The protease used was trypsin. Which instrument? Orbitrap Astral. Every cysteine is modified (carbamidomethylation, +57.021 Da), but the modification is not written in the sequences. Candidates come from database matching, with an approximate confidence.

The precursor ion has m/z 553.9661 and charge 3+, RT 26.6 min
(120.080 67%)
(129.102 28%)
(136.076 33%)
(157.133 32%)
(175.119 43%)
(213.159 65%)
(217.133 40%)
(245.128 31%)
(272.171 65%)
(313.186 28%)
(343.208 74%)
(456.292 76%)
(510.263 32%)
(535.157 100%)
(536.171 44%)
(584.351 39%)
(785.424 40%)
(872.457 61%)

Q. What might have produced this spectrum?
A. QALFSQLSSNQLAPR
Reliability: firm
Competing matches: none close

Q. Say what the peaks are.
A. 175.119 (y1), 272.171 (y2), 343.208 (y3), 456.292 (y4), 584.351 (y5), 785.424 (y7), 872.457 (y8), 313.186 (b3), 120.080 (immonium F)

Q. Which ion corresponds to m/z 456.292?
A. The ion at m/z 456.292 is y4, corresponding to the last 4 residues (LAPR), charge 1+.

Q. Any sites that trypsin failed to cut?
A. Missed sites: 0.